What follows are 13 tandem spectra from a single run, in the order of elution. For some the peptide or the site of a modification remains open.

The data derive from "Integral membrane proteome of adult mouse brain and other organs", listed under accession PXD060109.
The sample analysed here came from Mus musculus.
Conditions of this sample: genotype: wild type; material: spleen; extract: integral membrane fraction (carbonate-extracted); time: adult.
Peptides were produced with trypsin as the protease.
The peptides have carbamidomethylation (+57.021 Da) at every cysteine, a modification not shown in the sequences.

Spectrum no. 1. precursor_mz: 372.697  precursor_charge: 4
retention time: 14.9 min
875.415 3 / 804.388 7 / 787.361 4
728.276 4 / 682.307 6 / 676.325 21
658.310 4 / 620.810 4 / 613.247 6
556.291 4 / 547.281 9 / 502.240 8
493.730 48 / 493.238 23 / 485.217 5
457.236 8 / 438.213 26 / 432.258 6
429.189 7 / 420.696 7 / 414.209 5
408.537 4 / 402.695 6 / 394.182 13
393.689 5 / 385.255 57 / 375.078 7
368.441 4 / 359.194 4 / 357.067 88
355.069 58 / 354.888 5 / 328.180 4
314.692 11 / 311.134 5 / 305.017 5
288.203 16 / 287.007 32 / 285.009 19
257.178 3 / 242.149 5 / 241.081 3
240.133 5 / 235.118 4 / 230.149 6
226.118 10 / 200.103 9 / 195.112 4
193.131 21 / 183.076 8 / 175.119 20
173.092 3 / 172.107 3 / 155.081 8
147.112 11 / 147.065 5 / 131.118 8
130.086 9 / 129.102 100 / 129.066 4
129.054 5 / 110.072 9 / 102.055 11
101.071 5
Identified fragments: {"y1 +R": 175.119, "y2 +I": 288.203, "y3 +P": 385.255, "y3++": 193.131, "y4++ +K": 257.178, "y5++ +D": 314.692, "b2 +TK": 230.149, "b3 +E": 359.194, "y9-H2O++": 556.291, "y10-H2O++": 620.810, "p-NH3++++": 368.441, "imm. E": 102.055}
Peptide call: TKEEEKDDKPIR
P(correct): 0.99
Other possibilities: nothing close
Modifications: none; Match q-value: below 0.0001; Species: Mus musculus; Observed mass: 1486.759 Da

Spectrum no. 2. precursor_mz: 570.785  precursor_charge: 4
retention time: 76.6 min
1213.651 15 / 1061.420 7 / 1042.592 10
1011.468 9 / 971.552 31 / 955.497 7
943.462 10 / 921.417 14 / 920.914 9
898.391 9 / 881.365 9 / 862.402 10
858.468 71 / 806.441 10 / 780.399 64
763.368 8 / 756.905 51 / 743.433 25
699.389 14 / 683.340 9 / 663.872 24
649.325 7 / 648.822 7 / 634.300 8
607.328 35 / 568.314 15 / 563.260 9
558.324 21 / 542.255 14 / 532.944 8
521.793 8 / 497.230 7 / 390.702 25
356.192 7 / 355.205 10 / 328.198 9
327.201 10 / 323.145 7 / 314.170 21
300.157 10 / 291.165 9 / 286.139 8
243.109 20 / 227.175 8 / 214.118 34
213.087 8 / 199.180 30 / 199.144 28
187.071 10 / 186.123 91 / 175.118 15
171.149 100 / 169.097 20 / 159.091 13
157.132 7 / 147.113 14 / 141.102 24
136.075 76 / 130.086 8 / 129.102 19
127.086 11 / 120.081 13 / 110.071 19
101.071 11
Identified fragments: {"y1 +K": 147.113, "y3 +HA": 355.205, "y5 +VN": 568.314, "y6 +D": 683.340, "y7 +P": 780.399, "y7++": 390.702, "y8 +Y": 943.462, "y16++": 920.914, "b2 +NV": 214.118, "b3 +I": 327.201, "y1-H2O": 129.102, "y1-NH3": 130.086, "y7-NH3": 763.368, "a2": 186.123, "int NHA": 323.145, "imm. Q": 101.071, "imm. H": 110.071, "imm. Y": 136.075, "imm. W": 159.091, "y16++ 13C": 921.417}
Peptide call: NVIIWGNHSSTQYPDVNHAK
P(correct): 0.90
Other possibilities: nothing close
Modifications: none; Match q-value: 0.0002; Species: Mus musculus; Observed mass: 2279.111 Da

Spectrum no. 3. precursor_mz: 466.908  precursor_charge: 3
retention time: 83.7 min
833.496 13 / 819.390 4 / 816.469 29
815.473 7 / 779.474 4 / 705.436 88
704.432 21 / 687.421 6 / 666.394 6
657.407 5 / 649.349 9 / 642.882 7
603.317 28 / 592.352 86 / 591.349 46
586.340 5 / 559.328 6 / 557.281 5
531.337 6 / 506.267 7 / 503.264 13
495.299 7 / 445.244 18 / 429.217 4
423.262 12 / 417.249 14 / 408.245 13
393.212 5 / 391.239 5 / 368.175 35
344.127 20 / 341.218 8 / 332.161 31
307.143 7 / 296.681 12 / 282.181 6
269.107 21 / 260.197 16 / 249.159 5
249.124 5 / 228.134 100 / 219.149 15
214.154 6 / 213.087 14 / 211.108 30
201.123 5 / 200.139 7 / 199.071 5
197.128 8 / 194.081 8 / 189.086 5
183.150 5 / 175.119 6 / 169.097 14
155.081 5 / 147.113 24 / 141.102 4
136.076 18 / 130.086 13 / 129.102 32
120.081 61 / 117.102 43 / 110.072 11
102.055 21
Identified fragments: {"y1 +K": 147.113, "y2 +I": 260.197, "y3 +M": 391.239, "y4 +D": 506.267, "y5 +P": 603.317, "y7 +SE": 819.390, "b2 +MH": 269.107, "b3 +V": 368.175, "y1-H2O": 129.102, "y1-NH3": 130.086, "b6-H2O": 649.349, "imm. E": 102.055, "imm. H": 110.072}
Peptide call: MHVVISEPDMIK
P(correct): 0.99
Other possibilities: nothing close
Modifications: none; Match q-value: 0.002; Species: Mus musculus; Observed mass: 1397.702 Da
Further peaks fit a co-eluting peptide: VQLPAYLK, charge 2, m/z 466.28; its peaks: b2 228.134, b3 341.218, y3 423.262, y5 591.349, y6 704.432

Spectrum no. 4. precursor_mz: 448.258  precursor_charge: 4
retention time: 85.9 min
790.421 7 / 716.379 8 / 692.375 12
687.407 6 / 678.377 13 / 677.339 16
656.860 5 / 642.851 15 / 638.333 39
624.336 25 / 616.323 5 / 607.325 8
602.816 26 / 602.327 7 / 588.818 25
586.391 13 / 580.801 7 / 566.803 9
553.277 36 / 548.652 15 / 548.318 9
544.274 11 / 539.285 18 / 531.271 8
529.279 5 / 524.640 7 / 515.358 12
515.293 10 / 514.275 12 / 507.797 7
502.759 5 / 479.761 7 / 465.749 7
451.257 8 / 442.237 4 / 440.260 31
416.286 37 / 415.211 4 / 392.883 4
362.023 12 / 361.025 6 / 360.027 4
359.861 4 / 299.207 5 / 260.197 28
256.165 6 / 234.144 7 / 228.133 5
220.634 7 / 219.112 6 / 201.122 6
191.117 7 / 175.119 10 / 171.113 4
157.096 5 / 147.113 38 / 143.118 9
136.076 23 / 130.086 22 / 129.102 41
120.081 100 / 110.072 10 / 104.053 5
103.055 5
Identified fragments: {"y1 +K": 147.113, "y2 +I": 260.197, "y4 +GV": 416.286, "y5 +V": 515.358, "y6 +A": 586.391, "y14+++": 524.640, "y15+++ +A": 548.318, "b2 +FA": 219.112, "b8++": 502.759, "b9++ +T": 553.277, "b10++ +V": 602.816, "b11++ +A": 638.333, "b13++ +VG": 716.379, "y1-H2O": 129.102, "y1-NH3": 130.086, "b9-H2O++": 544.274, "a2": 191.117, "int AV-CO": 143.118, "int VG": 157.096, "int AV": 171.113, "int TV": 201.122, "int AVG": 228.133, "int VGV": 256.165, "int AVRD": 442.237, "imm. M": 104.053, "imm. F": 120.081, "y15+++ 13C": 548.652}
Peptide call: FAVRDMRQTVAVGVIK
P(correct): 0.99
Other possibilities: nothing close
Modifications: none; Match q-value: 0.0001; Observed mass: 1789.003 Da

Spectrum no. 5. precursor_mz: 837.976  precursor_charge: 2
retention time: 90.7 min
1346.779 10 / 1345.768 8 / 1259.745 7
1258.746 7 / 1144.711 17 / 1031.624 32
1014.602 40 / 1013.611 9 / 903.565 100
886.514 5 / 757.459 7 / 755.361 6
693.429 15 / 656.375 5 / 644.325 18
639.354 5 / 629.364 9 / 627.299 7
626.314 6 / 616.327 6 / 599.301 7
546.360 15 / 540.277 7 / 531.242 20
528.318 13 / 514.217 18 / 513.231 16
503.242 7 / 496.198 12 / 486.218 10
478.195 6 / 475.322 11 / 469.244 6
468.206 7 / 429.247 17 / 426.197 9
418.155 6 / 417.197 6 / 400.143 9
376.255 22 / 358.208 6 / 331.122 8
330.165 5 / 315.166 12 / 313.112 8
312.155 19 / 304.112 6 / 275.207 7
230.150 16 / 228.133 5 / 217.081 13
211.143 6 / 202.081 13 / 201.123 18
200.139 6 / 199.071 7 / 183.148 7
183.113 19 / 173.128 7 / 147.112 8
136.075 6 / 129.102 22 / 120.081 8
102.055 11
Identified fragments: {"y1 +K": 147.112, "y2 +K": 275.207, "y3 +T": 376.255, "y4 +V": 475.322, "y5 +A": 546.360, "y6 +F": 693.429, "y8 +PI": 903.565, "y9 +Q": 1031.624, "y10 +I": 1144.711, "y11 +N": 1258.746, "y12 +S": 1345.768, "b2 +LS": 201.123, "b3 +E": 330.165, "b4 +S": 417.197, "b5 +N": 531.242, "b6 +I": 644.325, "y1-H2O": 129.102, "y9-H2O": 1013.611, "y9-NH3": 1014.602, "b2-H2O": 183.113, "b3-H2O": 312.155, "b5-H2O": 513.231, "b5-NH3": 514.217, "b6-H2O": 626.314, "b6-NH3": 627.299, "b7-NH3": 755.361, "a2": 173.128, "a5": 503.242, "a6": 616.327, "int PI-CO": 183.148, "int SE-H2O": 199.071, "int NI-CO": 200.139, "int SN": 202.081, "int PI": 211.143, "int SE": 217.081, "int NI": 228.133, "int TK": 230.150, "int SES": 304.112, "int ESN-H2O": 313.112, "int SNI": 315.166, "int ESN": 331.122, "int SESN": 418.155, "int PIFA": 429.247, "int PIFAV": 528.318, "int PIFAVT": 629.364, "imm. E": 102.055, "imm. F": 120.081, "y11 13C": 1259.745, "y12 13C": 1346.779}
Peptide call: LSESNIQPIFAVTKK
P(correct): 0.99
Other possibilities: nothing close
Modifications: none; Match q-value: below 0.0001; Species: Mus musculus; Observed mass: 1673.937 Da

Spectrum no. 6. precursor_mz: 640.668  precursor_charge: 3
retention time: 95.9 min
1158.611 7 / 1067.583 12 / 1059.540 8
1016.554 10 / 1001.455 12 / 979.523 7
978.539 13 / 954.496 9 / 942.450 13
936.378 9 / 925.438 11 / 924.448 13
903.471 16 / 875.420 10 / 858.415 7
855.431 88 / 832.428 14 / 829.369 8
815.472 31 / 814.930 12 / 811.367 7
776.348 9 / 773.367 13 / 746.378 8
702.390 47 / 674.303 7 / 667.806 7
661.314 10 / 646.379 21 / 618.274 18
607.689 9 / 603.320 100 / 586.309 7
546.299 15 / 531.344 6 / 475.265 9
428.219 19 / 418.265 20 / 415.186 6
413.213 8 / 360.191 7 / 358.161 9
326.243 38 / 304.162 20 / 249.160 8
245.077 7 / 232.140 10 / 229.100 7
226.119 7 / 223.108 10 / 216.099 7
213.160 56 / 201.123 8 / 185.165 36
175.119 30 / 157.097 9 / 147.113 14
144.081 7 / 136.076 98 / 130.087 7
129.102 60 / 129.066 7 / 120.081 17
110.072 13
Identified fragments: {"y1 +R": 175.119, "y4 +SNV": 475.265, "y5 +A": 546.299, "y6 +G": 603.320, "y7 +V": 702.390, "y8 +L": 815.472, "y9 +Y": 978.539, "b7": 829.369, "b8 +L": 942.450, "b7-H2O": 811.367, "b8-H2O": 924.448, "int GAS": 216.099, "imm. Y": 136.076}
Peptide call: ETLENQNLYLVGASNVR
P(correct): 0.99
Other possibilities: nothing close
Modifications: none; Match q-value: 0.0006; Species: Mus musculus; Observed mass: 1918.982 Da

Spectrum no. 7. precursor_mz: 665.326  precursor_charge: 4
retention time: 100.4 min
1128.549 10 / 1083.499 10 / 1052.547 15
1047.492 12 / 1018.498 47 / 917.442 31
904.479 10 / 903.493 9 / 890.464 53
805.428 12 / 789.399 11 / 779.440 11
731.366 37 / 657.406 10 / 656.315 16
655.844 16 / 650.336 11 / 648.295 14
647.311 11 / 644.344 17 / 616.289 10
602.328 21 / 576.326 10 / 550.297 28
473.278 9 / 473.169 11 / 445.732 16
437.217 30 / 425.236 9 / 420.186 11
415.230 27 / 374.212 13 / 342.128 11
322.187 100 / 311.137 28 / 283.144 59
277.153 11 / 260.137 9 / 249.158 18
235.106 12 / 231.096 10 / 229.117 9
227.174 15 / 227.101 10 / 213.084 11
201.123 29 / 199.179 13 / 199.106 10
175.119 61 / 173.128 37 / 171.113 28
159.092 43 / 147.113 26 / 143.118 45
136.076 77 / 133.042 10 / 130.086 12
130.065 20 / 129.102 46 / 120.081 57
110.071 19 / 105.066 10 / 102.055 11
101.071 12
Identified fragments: {"y1 +K": 147.113, "y7": 890.464, "y7++": 445.732, "b2 +AV": 171.113, "y1-H2O": 129.102, "y1-NH3": 130.086, "y7-NH3++": 437.217, "a2": 143.118, "imm. Q": 101.071, "imm. E": 102.055, "imm. F": 120.081, "imm. W": 159.092}
Peptide call: AVTELGRPDAENWNSQPEFLEQK
P(correct): 0.60
Other possibilities: nothing close
Observed mass: 2657.275 Da

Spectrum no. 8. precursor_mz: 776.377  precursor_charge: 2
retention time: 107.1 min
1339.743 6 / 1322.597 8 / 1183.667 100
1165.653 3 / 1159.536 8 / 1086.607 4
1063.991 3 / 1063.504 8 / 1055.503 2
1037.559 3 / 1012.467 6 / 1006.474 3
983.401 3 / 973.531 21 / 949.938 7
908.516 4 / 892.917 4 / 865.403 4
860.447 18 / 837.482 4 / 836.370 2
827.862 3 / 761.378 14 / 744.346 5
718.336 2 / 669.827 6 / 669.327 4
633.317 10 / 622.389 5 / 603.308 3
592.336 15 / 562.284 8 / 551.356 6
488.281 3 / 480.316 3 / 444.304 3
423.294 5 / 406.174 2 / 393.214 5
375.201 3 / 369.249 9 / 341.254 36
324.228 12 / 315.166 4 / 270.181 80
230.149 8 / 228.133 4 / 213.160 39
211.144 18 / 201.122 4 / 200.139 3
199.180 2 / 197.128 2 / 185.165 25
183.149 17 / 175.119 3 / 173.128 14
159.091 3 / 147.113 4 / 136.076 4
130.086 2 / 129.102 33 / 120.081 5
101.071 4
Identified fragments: {"y1 +K": 147.113, "y5": 488.281, "y6 +D": 603.308, "y7 +D": 718.336, "y8 +F": 865.403, "y9 +F": 1012.467, "y10 +F": 1159.536, "y11 +Y": 1322.597, "b2 +TK": 230.149, "b3 +Y": 393.214, "y1-H2O": 129.102, "y1-NH3": 130.086, "b3-H2O": 375.201, "imm. F": 120.081, "imm. Y": 136.076}
Peptide call: TKYFFFDDGNGLK
P(correct): 0.90
Other possibilities: nothing close
Modifications: none; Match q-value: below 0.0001; Species: Mus musculus; Observed mass: 1550.739 Da
Further peaks fit a co-eluting peptide: VLGVPIIVQASQAEK, charge 2, m/z 776.46; its peaks: b2 213.160, b3 270.181, b4 369.249, y5 562.284, y6 633.317, y7 761.378, y8 860.447, y9 973.531, y10 1086.607, y11 1183.667

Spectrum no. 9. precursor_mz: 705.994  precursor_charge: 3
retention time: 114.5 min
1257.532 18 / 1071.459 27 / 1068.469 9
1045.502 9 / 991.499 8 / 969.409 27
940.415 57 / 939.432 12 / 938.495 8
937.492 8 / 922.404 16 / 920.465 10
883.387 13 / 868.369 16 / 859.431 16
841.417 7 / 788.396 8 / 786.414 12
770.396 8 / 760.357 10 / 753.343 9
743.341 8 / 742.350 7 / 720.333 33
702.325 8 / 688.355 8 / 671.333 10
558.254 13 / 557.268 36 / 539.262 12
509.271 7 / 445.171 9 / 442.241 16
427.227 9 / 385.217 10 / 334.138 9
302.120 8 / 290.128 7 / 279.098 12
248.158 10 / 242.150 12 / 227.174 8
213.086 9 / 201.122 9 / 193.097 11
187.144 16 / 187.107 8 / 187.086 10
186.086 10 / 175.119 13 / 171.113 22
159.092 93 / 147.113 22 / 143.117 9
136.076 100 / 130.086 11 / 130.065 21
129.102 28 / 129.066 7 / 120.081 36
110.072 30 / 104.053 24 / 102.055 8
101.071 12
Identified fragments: {"y1 +K": 147.113, "y4 +SFQ": 509.271, "y6 +ED": 753.343, "y7 +D": 868.369, "y8 +T": 969.409, "y9 +V": 1068.469, "b5": 445.171, "b6 +I": 558.254, "b7 +L": 671.333, "b8 +V": 770.396, "y1-H2O": 129.102, "y1-NH3": 130.086, "int GAI": 242.150, "imm. Q": 101.071, "imm. E": 102.055, "imm. F": 120.081, "imm. Y": 136.076}
Peptide call: DSNGAILVYDVTDEDSFQK
P(correct): 0.99
Other possibilities: nothing close
Modifications: none; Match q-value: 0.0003; Species: Mus musculus; Observed mass: 2114.960 Da

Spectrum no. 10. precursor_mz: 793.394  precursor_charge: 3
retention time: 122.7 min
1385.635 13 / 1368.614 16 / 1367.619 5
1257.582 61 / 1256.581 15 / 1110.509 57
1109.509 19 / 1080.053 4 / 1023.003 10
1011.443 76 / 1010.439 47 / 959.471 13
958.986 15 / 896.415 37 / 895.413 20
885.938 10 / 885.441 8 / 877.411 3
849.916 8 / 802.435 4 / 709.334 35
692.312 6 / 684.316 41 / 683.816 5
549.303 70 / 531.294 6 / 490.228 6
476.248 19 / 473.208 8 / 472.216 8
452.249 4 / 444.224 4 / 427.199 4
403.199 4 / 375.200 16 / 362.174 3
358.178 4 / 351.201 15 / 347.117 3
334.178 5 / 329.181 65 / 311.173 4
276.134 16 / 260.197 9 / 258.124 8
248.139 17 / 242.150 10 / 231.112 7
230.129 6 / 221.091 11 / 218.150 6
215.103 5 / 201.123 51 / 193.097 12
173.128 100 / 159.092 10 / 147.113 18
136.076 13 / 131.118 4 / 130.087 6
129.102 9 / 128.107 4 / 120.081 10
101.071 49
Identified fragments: {"y1 +K": 147.113, "y2 +L": 260.197, "y7": 802.435, "y14++": 849.916, "y15++ +A": 885.441, "y16++ +F": 958.986, "y17++ +Q": 1023.003, "b2 +GY": 221.091, "b3 +L": 334.178, "y1-H2O": 129.102, "y1-NH3": 130.087, "b4-H2O": 444.224, "b9-H2O": 1011.443, "a2": 193.097, "imm. Q": 101.071, "imm. F": 120.081, "imm. Y": 136.076, "y15++ 13C": 885.938}
Peptide call: GYLQFAYEGRDYIALNEDLK
P(correct): 0.90
Other possibilities: nothing close
Modifications: none; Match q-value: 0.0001; Observed mass: 2377.160 Da

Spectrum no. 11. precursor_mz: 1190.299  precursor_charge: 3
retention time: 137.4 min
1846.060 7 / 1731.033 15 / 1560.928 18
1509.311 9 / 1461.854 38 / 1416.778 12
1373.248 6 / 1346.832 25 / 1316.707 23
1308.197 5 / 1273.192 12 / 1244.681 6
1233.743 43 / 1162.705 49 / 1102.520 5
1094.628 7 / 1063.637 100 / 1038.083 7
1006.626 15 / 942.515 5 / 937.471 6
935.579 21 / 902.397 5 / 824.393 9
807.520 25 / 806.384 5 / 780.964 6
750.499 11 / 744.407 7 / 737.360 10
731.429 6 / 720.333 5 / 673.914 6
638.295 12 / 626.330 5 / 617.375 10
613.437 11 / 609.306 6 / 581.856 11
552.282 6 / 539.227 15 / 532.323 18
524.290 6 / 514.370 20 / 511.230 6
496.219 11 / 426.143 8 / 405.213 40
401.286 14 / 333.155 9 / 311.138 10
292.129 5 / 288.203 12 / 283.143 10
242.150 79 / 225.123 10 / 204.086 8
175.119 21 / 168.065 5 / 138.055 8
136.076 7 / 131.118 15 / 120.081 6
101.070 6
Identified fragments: {"y1 +R": 175.119, "y2 +L": 288.203, "y3 +L": 401.286, "y4 +L": 514.370, "y5 +V": 613.437, "y6 +H": 750.499, "y7 +G": 807.520, "y8 +Q": 935.579, "y10 +GA": 1063.637, "y10++": 532.323, "y11 +V": 1162.705, "y11++": 581.856, "y12 +A": 1233.743, "y12++": 617.375, "y13 +L": 1346.832, "y13++": 673.914, "y14 +D": 1461.854, "y14++": 731.429, "y15 +V": 1560.928, "y15++": 780.964, "y17 +GL": 1731.033, "y18 +D": 1846.060, "y20++ +TQ": 1038.083, "y21++ +L": 1094.628, "y24++ +GQD": 1244.681, "y25++ +G": 1273.192, "y26++ +S": 1316.707, "y27++ +L": 1373.248, "y30++ +GQS": 1509.311, "b2 +LQ": 242.150, "b3 +Y": 405.213, "b4 +F": 552.282, "b5 +G": 609.306, "b6 +Q": 737.360, "b7 +S": 824.393, "b8 +L": 937.471, "y26-NH3++": 1308.197, "b2-NH3": 225.123, "b6-NH3": 720.333, "b7-H2O": 806.384, "a4": 524.290, "int YF-CO": 283.143, "int QY": 292.129, "int YF": 311.138, "int FGQ": 333.155, "int QYFG": 496.219, "imm. Q": 101.070, "imm. F": 120.081, "imm. Y": 136.076}
Peptide call: LQYFGQSLSGGQDLTQDGLVDLAVGAQGHVLLLR
P(correct): 0.99
Other possibilities: nothing close
Modifications: none; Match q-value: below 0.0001; Species: Mus musculus; Observed mass: 3567.875 Da

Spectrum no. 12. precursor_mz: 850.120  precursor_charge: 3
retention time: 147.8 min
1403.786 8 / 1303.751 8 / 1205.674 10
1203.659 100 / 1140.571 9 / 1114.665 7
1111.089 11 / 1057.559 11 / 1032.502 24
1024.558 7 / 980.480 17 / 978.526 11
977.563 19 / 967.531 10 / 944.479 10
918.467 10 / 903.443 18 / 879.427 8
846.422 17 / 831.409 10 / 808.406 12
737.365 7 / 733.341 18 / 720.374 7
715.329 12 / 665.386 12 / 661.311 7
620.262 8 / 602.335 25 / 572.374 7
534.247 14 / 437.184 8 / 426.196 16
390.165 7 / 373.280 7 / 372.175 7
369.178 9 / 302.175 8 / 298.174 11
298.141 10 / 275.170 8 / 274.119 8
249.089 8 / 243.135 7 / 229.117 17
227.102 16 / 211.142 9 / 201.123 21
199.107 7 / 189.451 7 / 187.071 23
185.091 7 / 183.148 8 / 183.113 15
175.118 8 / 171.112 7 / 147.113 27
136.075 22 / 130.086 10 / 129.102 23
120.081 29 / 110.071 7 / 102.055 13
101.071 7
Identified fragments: {"y1 +K": 147.113, "y3 +LL": 373.280, "y5 +YE": 665.386, "y8 +AQL": 977.563, "y10 +PE": 1203.659, "y10++": 602.335, "y12 +SL": 1403.786, "b2 +M[Oxidation]T": 249.089, "b5 +LEE": 620.262, "b6 +L": 733.341, "b7 +L": 846.422, "b8 +G": 903.443, "b9 +E": 1032.502, "y1-H2O": 129.102, "y1-NH3": 130.086, "b2-CH4SO": 185.091, "b3-CH4SO": 298.174, "b6-H2O": 715.329, "int PEA": 298.141, "int LEE": 372.175, "int PEAQ": 426.196, "imm. Q": 101.071, "imm. E": 102.055, "imm. Y": 136.075}
Peptide call: M[Oxidation]TLEELLGEISLPEAQLYELLK
P(correct): 0.99
Other possibilities: nothing close
Modifications: oxidation on M1; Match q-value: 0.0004; Species: Mus musculus; Observed mass: 2547.338 Da
Further peaks fit a co-eluting peptide: LCYVALDFEQEMATAASSSSLEK, charge 3, m/z 850.73; its peaks: b2 274.119, b3 437.184, b6 720.374, y7 737.365, y8 808.406

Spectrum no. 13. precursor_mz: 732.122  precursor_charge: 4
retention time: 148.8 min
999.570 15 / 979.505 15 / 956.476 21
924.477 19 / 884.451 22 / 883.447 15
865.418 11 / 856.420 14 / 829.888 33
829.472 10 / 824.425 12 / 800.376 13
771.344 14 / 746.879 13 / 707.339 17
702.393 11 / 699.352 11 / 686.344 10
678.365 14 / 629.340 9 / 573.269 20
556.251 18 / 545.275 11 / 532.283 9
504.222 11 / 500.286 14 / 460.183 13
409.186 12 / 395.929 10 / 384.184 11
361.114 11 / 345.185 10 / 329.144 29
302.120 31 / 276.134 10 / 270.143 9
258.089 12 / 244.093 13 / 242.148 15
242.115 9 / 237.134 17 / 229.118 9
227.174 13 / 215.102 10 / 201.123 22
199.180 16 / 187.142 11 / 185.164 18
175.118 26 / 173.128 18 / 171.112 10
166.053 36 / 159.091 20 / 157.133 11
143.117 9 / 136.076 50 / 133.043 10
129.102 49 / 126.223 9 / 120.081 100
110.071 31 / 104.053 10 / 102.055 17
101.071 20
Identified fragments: {"y1 +R": 175.118, "y3 +SM[Oxidation]": 409.186, "y4 +F": 556.251, "y6 +NT": 771.344, "y14++": 856.420, "y16++ +SL": 956.476, "b2 +VD": 215.102, "b3 +N": 329.144, "b4 +M": 460.183, "b5 +I": 573.269, "y3-CH4SO": 345.185, "y16-CH4SO++": 924.477, "a5": 545.275, "int DNM": 361.114, "imm. Q": 101.071, "imm. M": 104.053, "imm. F": 120.081}
Peptide call: VDNMIIQSISLLDQLDKDINTFSM[Oxidation]R
P(correct): 0.90
Other possibilities: nothing close
Modifications: oxidation on M24; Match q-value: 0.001; Species: Mus musculus; Observed mass: 2924.459 Da